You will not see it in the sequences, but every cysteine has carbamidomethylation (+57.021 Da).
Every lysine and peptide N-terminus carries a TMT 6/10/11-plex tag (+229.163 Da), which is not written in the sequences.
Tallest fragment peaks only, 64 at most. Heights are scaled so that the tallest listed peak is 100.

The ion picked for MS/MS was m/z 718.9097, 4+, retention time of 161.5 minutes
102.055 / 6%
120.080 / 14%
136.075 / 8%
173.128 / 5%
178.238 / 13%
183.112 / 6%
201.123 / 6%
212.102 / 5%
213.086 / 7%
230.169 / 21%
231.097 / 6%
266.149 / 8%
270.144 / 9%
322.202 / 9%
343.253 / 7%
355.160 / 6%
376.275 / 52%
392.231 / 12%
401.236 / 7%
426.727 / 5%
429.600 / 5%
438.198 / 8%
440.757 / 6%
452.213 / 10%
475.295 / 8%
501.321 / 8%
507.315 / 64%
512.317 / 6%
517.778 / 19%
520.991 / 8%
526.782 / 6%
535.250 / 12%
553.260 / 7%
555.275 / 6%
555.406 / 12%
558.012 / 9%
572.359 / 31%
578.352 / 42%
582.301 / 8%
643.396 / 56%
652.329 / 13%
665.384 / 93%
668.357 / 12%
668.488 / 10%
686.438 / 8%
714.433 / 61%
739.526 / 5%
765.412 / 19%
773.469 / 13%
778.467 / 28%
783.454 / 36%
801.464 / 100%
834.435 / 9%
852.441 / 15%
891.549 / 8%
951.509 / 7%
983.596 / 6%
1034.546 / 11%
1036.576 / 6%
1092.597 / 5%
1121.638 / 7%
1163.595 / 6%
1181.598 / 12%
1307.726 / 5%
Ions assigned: E immonium (102.055), internal-TV-CO (173.128), internal-TV-H2O (183.112), internal-TV (201.123), internal-ET-H2O (213.086), cleaved tag (230.169), internal-ET (231.097), internal-PPA (266.149), b(1) (343.253), internal-PAGE (355.160), y(1) (376.275), internal-TVIS (401.236), internal-PPAGE (452.213), b(3) (501.321), y(2) (507.315), internal-PPAGET (553.260), internal-PAGETV (555.275), b(4) (572.359), y(3) (578.352), b(5) (643.396), y(4) (665.384), a(6) (686.438), b(6) (714.433), a(7) (773.469), y(5) (778.467), b(7)-H2O (783.454), b(7) (801.464), y(6) (891.549), y(18)++ (1036.576), y(8) (1121.638)
Ranking: {"LGTAAASPPAGETVISVTELISAMK": "99%"}
Mods: only the fixed ones | Molecular formula: C121[13C]8H220N28[15N]2O40S | Calculated monoisotopic mass: 2871.6033 Da | Error: +2.2 ppm | Intensity explained: 69% | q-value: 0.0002 | Source protein: Mitochondrial proton/calcium exchanger protein (LETM1, A0ABI7YK53) | Position in protein: 634-658 | Measured neutral mass: 2871.610 Da | Order not shown by the fragments: G2-T3, P8-V17, T18-E19

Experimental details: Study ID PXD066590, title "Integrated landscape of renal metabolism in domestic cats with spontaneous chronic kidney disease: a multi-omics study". The sample under study is from Felis catus. Experimental condition: material: kidney cortex. Proteolysis: trypsin. What were the spectra measured on? Orbitrap Fusion Lumos.